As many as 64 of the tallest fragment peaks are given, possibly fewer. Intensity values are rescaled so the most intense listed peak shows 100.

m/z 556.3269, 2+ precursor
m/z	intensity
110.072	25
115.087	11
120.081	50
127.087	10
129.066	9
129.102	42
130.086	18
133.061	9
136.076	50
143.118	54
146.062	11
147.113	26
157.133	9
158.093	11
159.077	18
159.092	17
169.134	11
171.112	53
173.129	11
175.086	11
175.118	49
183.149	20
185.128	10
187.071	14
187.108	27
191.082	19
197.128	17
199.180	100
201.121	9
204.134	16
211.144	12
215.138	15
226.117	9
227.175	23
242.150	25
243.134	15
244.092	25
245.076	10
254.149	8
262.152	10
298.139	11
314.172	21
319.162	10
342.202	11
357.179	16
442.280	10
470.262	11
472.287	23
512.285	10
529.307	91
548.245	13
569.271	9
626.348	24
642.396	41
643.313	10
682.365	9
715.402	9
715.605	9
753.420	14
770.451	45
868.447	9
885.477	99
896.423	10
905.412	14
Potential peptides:
  LIDQLGPISR, confident
Modifications: none
Calculated monoisotopic mass: 1110.6397 Da
Precursor error: -0.4 ppm
Neutral mass: 1110.639 Da
Residues the ladder does not order: P7-I8
Assigned peaks: [(175.118, "y1"), (262.152, "y2"), (472.287, "y4"), (529.307, "y5"), (642.396, "y6"), (770.451, "y7"), (885.477, "y8"), (227.175, "b2"), (342.202, "b3"), (470.262, "b4"), (158.093, "y1-NH3"), (512.285, "y5-NH3"), (753.420, "y7-NH3"), (868.447, "y8-NH3"), (199.180, "a2"), (357.179, "IDQ internal")]

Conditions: Proteins were proteolysed with trypsin. Acquisition details: instrument Q Exactive, fragmentation HCD.